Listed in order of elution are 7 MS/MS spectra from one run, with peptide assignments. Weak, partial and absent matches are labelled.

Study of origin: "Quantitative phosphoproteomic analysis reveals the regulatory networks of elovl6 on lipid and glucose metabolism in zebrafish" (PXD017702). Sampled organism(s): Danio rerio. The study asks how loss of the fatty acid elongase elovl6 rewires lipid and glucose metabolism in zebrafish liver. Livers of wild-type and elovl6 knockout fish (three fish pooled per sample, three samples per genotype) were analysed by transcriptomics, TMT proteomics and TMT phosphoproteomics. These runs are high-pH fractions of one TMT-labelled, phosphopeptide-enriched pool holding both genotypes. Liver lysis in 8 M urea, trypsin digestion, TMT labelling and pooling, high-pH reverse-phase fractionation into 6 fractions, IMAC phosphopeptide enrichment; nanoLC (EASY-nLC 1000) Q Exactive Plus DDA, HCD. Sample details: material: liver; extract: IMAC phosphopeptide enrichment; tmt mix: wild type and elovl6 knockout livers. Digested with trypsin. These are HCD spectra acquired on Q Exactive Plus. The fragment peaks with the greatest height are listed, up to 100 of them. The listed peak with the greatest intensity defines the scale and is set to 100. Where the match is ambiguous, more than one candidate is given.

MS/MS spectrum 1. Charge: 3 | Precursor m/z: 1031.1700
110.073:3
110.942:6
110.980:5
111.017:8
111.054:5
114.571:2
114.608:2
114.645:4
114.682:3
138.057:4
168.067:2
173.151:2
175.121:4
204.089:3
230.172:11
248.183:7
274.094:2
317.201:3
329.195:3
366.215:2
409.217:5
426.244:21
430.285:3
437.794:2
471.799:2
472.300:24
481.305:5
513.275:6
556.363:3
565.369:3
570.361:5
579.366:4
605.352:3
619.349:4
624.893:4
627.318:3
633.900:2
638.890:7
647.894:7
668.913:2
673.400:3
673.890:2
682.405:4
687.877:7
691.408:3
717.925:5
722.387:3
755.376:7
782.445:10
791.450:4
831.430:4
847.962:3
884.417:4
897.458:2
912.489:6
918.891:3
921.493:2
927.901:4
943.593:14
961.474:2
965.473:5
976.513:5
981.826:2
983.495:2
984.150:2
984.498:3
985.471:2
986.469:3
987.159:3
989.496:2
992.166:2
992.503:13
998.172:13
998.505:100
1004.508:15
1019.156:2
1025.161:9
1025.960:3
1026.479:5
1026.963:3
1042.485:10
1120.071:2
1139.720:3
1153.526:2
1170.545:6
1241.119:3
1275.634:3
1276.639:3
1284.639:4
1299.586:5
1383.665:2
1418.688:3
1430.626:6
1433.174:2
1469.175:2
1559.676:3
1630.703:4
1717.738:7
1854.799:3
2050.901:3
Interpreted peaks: 175.121 = y(1); 329.195 = y(3); 426.244 = y(4); 513.275 = y(5); 627.318 = y(6); 755.376 = y(7); 884.417 = y(8); 985.471 = y(9); 1042.485 = y(10); 1170.545 = y(11); 1299.586 = y(12); 1430.626 = y(13); 1559.676 = y(14); 1630.703 = y(15); 1717.738 = y(16); 1854.799 = y(17); 927.901 = y(17)²⁺; 2050.901 = y(19); 1025.960 = y(19)²⁺; 317.201 = b(1); 430.285 = b(2); 437.794 = b(4)²⁺; 619.349 = b(7)²⁺; 687.877 = b(8)²⁺; 831.430 = b(11)²⁺; 961.474 = b(13)²⁺; 409.217 = y(4)-NH3; 1153.526 = y(11)-NH3; 918.891 = y(17)-H2O²⁺; 943.593 = b(5)-H3PO4; 472.300 = b(5)-H3PO4²⁺; 1139.720 = b(7)-H3PO4; 570.361 = b(7)-H3PO4²⁺; 638.890 = b(8)-H3PO4²⁺; 682.405 = b(9)-H3PO4²⁺; 722.387 = b(9)-H2O²⁺; 717.925 = b(10)-H3PO4²⁺; 782.445 = b(11)-H3PO4²⁺; 847.962 = b(12)-H3PO4²⁺; 912.489 = b(13)-H3PO4²⁺; 976.513 = b(14)-H3PO4²⁺; 1120.071 = b(17)-H3PO4²⁺; 1241.119 = b(19)-H3PO4²⁺; 1284.639 = b(20)-H3PO4²⁺; 998.505 = parent-H3PO4³⁺; 1025.161 = parent-H2O³⁺; 110.073 = immonium H
Plausible peptides:
  (tmt)-SLSK(tmt)S(ph)PVHSAEMEQGTEQNSPPGR 95%
Modifications: a TMT 6/10/11-plex tag on the N-terminus, a TMT 6/10/11-plex tag on K4 and phosphorylation on S5
Theoretical neutral mass: 3090.4847 Da
Observed mass: 3090.488 Da
Order taken from the database: S3-K4, P6-V7, P22-G23

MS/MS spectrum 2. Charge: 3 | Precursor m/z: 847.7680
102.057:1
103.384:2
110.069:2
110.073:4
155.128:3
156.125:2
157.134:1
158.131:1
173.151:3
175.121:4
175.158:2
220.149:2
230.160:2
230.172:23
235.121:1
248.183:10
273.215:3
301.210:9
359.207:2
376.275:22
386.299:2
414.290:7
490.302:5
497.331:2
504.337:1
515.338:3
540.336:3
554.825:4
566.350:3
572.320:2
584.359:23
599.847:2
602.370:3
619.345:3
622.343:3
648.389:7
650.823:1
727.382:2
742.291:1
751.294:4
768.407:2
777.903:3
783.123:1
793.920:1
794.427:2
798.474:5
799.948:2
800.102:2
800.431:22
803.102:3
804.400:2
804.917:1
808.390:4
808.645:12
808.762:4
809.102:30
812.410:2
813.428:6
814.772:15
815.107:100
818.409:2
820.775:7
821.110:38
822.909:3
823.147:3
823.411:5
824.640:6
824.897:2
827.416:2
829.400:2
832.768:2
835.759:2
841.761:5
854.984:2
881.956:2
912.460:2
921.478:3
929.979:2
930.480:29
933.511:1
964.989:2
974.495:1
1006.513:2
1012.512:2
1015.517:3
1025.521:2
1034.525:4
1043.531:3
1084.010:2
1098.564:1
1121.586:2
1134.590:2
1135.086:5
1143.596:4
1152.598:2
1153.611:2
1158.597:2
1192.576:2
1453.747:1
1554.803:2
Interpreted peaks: 376.275 = y(1); 622.343 = y(3); 490.302 = y(4)²⁺; 554.825 = y(5)²⁺; 619.345 = y(6)²⁺; 1453.747 = y(8); 727.382 = y(8)²⁺; 1554.803 = y(9); 777.903 = y(9)²⁺; 813.428 = y(10)²⁺; 881.956 = y(11)²⁺; 930.480 = y(12)²⁺; 301.210 = b(1); 414.290 = b(2); 515.338 = b(3); 804.917 = y(10)-NH3²⁺; 921.478 = y(12)-H2O²⁺; 964.989 = y(13)-H3PO4²⁺; 1015.517 = y(14)-H3PO4²⁺; 497.331 = b(3)-H2O; 584.359 = b(4)-H3PO4; 1034.525 = b(15)-H3PO4²⁺; 273.215 = a(1); 386.299 = a(2); 815.107 = parent-H3PO4³⁺; 841.761 = parent-H2O³⁺; 110.073 = immonium H
Plausible peptides:
  (tmt)-ALTS(ph)PHATSEEEK(tmt)MDK(tmt) 99%
Modifications: a TMT 6/10/11-plex tag on the N-terminus, phosphorylation on S4, a TMT 6/10/11-plex tag on K13 and a TMT 6/10/11-plex tag on K16
Theoretical neutral mass: 2540.2802 Da
Observed mass: 2540.282 Da
Order taken from the database: S9-E10, M14-D15

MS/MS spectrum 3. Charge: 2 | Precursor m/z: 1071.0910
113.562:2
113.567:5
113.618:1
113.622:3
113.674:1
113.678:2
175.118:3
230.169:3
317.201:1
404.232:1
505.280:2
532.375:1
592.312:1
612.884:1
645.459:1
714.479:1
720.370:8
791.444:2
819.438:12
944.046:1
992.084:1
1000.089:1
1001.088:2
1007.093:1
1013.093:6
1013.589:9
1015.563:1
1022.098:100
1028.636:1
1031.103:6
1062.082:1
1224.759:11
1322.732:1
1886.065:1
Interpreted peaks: 175.118 = y(1); 532.375 = y(2); 645.459 = y(3); 1322.732 = y(9); 317.201 = b(1); 404.232 = b(2); 505.280 = b(3); 592.312 = b(4); 720.370 = b(5); 819.438 = b(6); 1015.563 = b(8); 714.479 = y(4)-H3PO4; 1028.636 = y(7)-H3PO4; 1224.759 = y(9)-H3PO4; 612.884 = y(9)-H3PO4²⁺; 791.444 = a(6); 1022.098 = parent-H3PO4²⁺; 1062.082 = parent-H2O²⁺; 230.169 = cleaved tag
Plausible peptides:
  (tmt)-SSTSQVPVSQVS(ph)IK(tmt)R 85%
  (tmt)-SSTSQVPVS(ph)QVSIK(tmt)R 10%
These differ only in where the modification sits.
Modifications: a TMT 6/10/11-plex tag on the N-terminus, phosphorylation on S12 and a TMT 6/10/11-plex tag on K14
Theoretical neutral mass: 2140.1659 Da
Observed mass: 2140.167 Da
Order taken from the database: P7-V8, S9-S12

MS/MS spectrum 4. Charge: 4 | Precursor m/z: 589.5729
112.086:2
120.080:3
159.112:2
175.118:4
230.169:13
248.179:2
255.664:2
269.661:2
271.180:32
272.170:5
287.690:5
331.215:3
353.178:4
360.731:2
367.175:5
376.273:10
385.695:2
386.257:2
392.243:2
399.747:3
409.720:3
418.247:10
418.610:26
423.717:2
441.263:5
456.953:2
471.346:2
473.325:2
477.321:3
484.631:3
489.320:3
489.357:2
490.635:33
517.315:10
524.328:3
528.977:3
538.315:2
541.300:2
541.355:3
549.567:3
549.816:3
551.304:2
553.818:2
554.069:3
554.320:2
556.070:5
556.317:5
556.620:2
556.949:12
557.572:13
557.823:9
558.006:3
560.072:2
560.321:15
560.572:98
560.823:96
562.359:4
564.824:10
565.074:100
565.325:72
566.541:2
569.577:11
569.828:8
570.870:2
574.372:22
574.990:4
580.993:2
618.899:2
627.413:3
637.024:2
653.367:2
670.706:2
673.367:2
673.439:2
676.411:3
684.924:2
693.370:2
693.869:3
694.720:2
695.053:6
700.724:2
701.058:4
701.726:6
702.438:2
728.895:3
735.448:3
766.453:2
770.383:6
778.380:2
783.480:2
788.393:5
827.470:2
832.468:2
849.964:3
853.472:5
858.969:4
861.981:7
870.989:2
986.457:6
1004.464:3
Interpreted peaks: 175.118 = y(1); 272.170 = y(2); 541.355 = y(4); 271.180 = y(4)²⁺; 783.480 = y(6); 392.243 = y(6)²⁺; 570.870 = y(7)²⁺; 627.413 = y(8)²⁺; 418.610 = y(8)³⁺; 684.924 = y(9)²⁺; 456.953 = y(9)³⁺; 735.448 = y(10)²⁺; 490.635 = y(10)³⁺; 528.977 = y(11)³⁺; 331.215 = b(1); 418.247 = b(2); 517.315 = b(3); 524.328 = y(4)-NH3; 653.367 = y(5)-NH3; 766.453 = y(6)-NH3; 562.359 = y(7)-NH3²⁺; 618.899 = y(8)-NH3²⁺; 676.411 = y(9)-NH3²⁺; 827.470 = y(12)-H3PO4²⁺; 870.989 = y(13)-H3PO4²⁺; 673.367 = b(5)-H3PO4; 788.393 = b(6)-H3PO4; 1004.464 = b(8)-H3PO4; 778.380 = b(10)-NH3²⁺; 858.969 = b(12)-H3PO4²⁺; 489.320 = a(3); 565.074 = parent-H3PO4⁴⁺; 112.086 = immonium R-NH3; 230.169 = cleaved tag; 565.325 = parent-H3PO4⁴⁺ M+1
Plausible peptides:
  (tmt)-TSVSS(ph)DTDLK(tmt)LELRPR 80%
  (tmt)-TSVS(ph)SDTDLK(tmt)LELRPR 15%
These differ only in where the modification sits.
Observed mass: 2354.262 Da

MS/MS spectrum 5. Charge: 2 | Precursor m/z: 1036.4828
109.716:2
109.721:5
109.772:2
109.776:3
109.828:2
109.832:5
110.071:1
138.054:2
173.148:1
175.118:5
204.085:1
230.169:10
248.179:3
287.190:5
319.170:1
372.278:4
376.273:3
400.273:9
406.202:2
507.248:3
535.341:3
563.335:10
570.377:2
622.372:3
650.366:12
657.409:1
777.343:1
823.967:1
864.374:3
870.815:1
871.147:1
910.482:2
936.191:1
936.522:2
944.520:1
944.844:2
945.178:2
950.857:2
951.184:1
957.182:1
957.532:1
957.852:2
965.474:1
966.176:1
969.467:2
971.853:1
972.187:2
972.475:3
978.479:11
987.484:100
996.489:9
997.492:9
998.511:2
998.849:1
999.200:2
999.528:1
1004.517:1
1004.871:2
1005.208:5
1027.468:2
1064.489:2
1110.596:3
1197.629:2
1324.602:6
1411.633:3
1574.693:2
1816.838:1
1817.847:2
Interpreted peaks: 175.118 = y(1); 319.170 = y(3); 406.202 = y(4); 507.248 = y(5); 287.190 = b(1); 400.273 = b(2); 563.335 = b(3); 650.366 = b(4); 910.482 = b(6); 1110.596 = b(8); 1197.629 = b(9); 777.343 = y(9)-H3PO4; 864.374 = y(10)-H3PO4; 1064.489 = y(12)-H3PO4; 1324.602 = y(14)-H3PO4; 1411.633 = y(15)-H3PO4; 1574.693 = y(16)-H3PO4; 372.278 = a(2); 535.341 = a(3); 622.372 = a(4); 987.484 = parent-H3PO4²⁺; 1027.468 = parent-H2O²⁺; 230.169 = cleaved tag
Plausible peptides:
  (tmt)-GLYSPYSISGS(ph)GSTSGSR 55%
  (tmt)-GLYSPYSISGSGS(ph)TSGSR 40%
These differ only in where the modification sits.
Observed mass: 2070.951 Da

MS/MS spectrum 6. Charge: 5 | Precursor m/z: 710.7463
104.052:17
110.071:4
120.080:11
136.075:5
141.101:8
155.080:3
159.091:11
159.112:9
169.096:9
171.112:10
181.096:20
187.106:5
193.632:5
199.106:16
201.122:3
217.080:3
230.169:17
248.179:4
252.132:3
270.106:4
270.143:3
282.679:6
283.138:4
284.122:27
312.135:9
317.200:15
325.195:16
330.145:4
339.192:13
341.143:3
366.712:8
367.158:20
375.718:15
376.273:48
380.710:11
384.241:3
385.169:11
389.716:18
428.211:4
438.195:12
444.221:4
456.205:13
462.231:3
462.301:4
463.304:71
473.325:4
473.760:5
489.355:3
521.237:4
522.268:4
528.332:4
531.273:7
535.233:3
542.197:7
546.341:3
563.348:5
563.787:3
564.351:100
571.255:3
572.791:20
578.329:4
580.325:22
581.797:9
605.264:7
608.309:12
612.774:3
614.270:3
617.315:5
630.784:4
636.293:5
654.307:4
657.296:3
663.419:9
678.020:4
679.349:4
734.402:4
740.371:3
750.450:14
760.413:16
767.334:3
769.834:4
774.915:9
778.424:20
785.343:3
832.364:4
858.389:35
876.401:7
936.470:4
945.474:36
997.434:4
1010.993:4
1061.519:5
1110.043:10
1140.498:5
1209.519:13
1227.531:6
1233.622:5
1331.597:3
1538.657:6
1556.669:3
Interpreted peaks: 376.273 = y(1); 463.304 = y(2); 564.351 = y(3); 282.679 = y(3)²⁺; 663.419 = y(4); 750.450 = y(5); 774.915 = y(12)²⁺; 945.474 = y(15)²⁺; 1010.993 = y(16)²⁺; 1061.519 = y(17)²⁺; 1110.043 = y(18)²⁺; 740.371 = y(18)³⁺; 317.200 = b(1); 876.401 = b(6); 1331.597 = b(11); 546.341 = y(3)-H2O; 936.470 = y(15)-H2O²⁺; 580.325 = b(4)-H3PO4; 778.424 = b(6)-H3PO4; 858.389 = b(6)-H2O; 1233.622 = b(11)-H3PO4; 141.101 = int PA-CO; 159.112 = int SV-CO; 169.096 = int PA; 171.112 = int PT-CO; 181.096 = int PT-H2O; 187.106 = int SV; 199.106 = int PT; 201.122 = int VT; 217.080 = int DT; 252.132 = int TPA-H2O; 270.143 = int TPA; 284.122 = int PAD; 312.135 = int PTM-H2O; 330.145 = int PTM; 385.169 = int TPAD; 444.221 = int WASV; 456.205 = int PADTA; 104.052 = immonium M; 159.091 = immonium W; 230.169 = cleaved tag
Plausible peptides:
  (tmt)-SPPS(ph)PTPADTAPTMPEDNRPSSWASVTSK(tmt) 90%
Modifications: a TMT 6/10/11-plex tag on the N-terminus, phosphorylation on S4 and a TMT 6/10/11-plex tag on K29
Theoretical neutral mass: 3548.6900 Da
Observed mass: 3548.695 Da
Order taken from the database: P2-T6, P7-A11, P15-D17, N18-A24

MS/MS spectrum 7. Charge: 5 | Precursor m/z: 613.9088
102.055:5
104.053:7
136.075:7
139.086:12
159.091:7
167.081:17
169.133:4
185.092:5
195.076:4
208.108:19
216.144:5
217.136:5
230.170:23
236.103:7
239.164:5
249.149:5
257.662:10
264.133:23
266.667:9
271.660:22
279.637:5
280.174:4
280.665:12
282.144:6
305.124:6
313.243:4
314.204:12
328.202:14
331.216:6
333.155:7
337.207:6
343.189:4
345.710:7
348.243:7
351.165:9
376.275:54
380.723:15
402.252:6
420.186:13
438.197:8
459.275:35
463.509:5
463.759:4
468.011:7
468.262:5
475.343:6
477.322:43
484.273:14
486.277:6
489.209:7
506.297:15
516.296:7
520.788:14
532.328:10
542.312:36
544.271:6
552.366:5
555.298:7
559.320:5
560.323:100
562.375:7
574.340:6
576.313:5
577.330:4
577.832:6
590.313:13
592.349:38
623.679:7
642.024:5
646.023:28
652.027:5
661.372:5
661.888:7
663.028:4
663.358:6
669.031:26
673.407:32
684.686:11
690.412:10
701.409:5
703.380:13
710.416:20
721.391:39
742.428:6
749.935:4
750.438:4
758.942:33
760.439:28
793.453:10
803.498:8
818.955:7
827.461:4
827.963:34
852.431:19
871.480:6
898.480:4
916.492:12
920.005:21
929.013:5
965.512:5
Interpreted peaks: 376.275 = y(1); 477.322 = y(2); 239.164 = y(2)²⁺; 592.349 = y(3); 721.391 = y(4); 852.431 = y(5); 965.512 = y(6); 661.888 = y(7)²⁺; 710.416 = y(8)²⁺; 758.942 = y(9)²⁺; 506.297 = y(9)³⁺; 684.686 = y(14)³⁺; 331.216 = b(1); 459.275 = b(2); 560.323 = b(3); 673.407 = b(4); 760.439 = b(5); 574.340 = y(3)-H2O; 703.380 = y(4)-H2O; 701.409 = y(8)-H2O²⁺; 749.935 = y(9)-H2O²⁺; 793.453 = y(10)-H3PO4²⁺; 929.013 = y(13)-H3PO4²⁺; 542.312 = b(3)-H2O; 742.428 = b(5)-H2O; 916.492 = b(7)-H3PO4; 532.328 = a(3); 167.081 = int PS-H2O; 185.092 = int PS; 264.133 = int PPS-H2O; 282.144 = int PPS; 552.366 = int PPK(tmt); 102.055 = immonium E; 104.053 = immonium M; 230.170 = cleaved tag; 750.438 = y(9)-H2O²⁺ M+1
Plausible peptides:
  (tmt)-TQTLSSS(ph)PPSSS(ph)PPK(tmt)LMEDTK(tmt) 80%
  (tmt)-TQTLSS(ph)SPPSSS(ph)PPK(tmt)LMEDTK(tmt) 5%
These differ only in where the modification sits.
Observed mass: 3064.508 Da